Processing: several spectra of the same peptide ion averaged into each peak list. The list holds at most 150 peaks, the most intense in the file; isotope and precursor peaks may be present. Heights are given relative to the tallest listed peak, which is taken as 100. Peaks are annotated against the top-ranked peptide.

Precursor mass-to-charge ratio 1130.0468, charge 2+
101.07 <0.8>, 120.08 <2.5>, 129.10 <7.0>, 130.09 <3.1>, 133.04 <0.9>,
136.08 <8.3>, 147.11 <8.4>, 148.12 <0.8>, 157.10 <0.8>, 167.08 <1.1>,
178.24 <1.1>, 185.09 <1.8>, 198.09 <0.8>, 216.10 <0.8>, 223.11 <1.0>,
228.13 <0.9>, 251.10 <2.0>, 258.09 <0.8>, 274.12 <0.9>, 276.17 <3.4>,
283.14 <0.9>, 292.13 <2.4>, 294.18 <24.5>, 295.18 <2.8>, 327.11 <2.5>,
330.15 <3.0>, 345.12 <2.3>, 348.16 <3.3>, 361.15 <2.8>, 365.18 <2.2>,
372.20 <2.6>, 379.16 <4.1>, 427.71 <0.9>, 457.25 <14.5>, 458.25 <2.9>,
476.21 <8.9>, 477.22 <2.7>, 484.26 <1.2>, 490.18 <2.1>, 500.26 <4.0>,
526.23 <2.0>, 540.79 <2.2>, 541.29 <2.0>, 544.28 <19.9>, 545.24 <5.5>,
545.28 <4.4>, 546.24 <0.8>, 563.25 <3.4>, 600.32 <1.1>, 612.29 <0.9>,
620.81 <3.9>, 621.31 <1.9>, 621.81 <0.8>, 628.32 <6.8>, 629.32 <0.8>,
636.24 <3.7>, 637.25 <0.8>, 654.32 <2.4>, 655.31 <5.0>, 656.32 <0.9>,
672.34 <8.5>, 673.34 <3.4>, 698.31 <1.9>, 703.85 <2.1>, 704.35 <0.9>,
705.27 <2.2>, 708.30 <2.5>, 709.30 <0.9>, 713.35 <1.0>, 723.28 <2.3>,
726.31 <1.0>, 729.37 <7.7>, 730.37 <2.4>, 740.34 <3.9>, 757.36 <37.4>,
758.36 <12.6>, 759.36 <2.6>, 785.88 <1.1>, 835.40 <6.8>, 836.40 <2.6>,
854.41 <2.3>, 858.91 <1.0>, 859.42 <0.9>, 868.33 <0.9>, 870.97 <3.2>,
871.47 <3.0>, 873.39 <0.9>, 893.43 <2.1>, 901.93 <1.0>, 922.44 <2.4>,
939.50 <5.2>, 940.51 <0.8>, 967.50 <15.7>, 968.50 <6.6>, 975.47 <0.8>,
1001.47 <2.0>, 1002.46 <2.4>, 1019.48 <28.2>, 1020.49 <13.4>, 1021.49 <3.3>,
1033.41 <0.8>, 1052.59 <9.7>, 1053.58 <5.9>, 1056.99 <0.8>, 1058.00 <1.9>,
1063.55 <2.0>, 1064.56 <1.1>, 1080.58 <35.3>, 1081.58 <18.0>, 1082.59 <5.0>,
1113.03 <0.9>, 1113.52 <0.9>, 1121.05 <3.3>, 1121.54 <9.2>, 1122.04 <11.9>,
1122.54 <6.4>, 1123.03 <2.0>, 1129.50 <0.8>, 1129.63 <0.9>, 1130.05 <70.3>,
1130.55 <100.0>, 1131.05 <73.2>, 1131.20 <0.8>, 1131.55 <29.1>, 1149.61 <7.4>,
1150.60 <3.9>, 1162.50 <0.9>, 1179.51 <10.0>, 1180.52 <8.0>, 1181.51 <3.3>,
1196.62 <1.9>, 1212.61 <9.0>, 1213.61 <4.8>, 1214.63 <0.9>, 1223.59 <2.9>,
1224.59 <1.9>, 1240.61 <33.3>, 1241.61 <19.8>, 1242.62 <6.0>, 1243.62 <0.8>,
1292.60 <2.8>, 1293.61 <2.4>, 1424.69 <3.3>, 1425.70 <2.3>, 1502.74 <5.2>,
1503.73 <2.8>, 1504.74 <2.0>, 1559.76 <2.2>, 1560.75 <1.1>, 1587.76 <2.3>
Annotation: precursor^2 isotope (1130.55), precursor^2 2nd isotope (1131.05), precursor^2 (1130.05), b6 (757.36), b9 (1080.58), b10 (1240.61), precursor^2 3rd isotope (1131.55), y8 (1019.48), y2 (294.18), y4 (544.28), b10 isotope (1241.61), b9 isotope (1081.58), b8 (967.50), y3 (457.25), y8 isotope (1020.49), b6 isotope (758.36), precursor-NH3^2 isotope (1122.04), y9 (1179.51), a9 (1052.59), precursor-NH3^2 (1121.54), a10 (1212.61), internal PSYQ (476.21), y5 (672.34), y1 (147.11), Y immonium (136.08), y9 isotope (1180.52), a6 (729.37), y1-H2O (129.10), y6 (835.40), b5 (628.32), b8 isotope (968.50), precursor-NH3^2 2nd isotope (1122.54), b10 2nd isotope (1242.62), a9 isotope (1053.58), a8 (939.50), y12 (1502.74), y5-NH3 (655.31), b9 2nd isotope (1082.59), a10 isotope (1213.61), y4 isotope (545.28), internal SYQ (379.16), b4 (500.26), b10^2 (620.81), b6-NH3 (740.34), internal PSYQS (563.25), y2-H2O (276.17), y5 isotope (673.34), y9 2nd isotope (1181.51), internal PSY (348.16), b12 (1424.69), precursor-H2O^2 (1121.05), y8 2nd isotope (1021.49), y1-NH3 (130.09), internal PSY-H2O (330.15), y3 isotope (458.25), b10-NH3 (1223.59), y2 isotope (295.18), y10 (1292.60), internal SYQ-H2O (361.15), y12 isotope (1503.73), internal PSYQ isotope (477.22), b3 (372.20), y6 isotope (836.40), b6 2nd isotope (759.36), F immonium (120.08), internal C(+57.02)PS-H2O (327.11), y8-NH3 (1002.46), y5-H2O (654.32), y10 isotope (1293.61), y7 (922.44), internal YQ (292.13), a6 isotope (730.37), b13 (1587.76), b12 isotope (1425.70), internal C(+57.02)PS (345.12), b7 (854.41), a13 (1559.76), b9^2 (540.79), b12-H2O^2 (703.85), internal QSYF (526.23), internal SY (251.10), b9-NH3 (1063.55), precursor-NH3^2 3rd isotope (1123.03), b9^2 isotope (541.29), y8-H2O (1001.47), y12 2nd isotope (1504.74), b10-NH3 isotope (1224.59), b10^2 isotope (621.31), internal PS (185.09), internal PLLC(+57.02) (484.26), internal PS-H2O (167.08), a13 isotope (1560.75), b9-NH3 isotope (1064.56), a5 (600.32), internal PSYQSY (726.31), b15^2 (901.93), internal SY-CO (223.11), b12-H2O^2 isotope (704.35), C(cam) immonium (133.04), b10-NH3^2 (612.29), a10 2nd isotope (1214.63), internal LC(+57.02) (274.12), y5-NH3 isotope (656.32), internal C(+57.02)P (258.09), b10 3rd isotope (1243.62), a8 isotope (940.51), b5 isotope (629.32), Q immonium (101.07), y1 isotope (148.12), b10^2 2nd isotope (621.81), b17^2 (1056.99), internal PS-CO (157.10), internal SQ-H2O (198.09), internal SQ (216.10)
Proposed peptide: RSQQQEPLLC(+57.02)PSYQSYFK
How sure: 99%
Next best: nothing close
Formula: C100H151N27O31S
Monoisotopic mass: 2258.0790 Da
Explained intensity: 93%
Order not fixed by the main ion series: R1-Q3

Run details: The sample was sourced from Homo sapiens. Fragmented using HCD.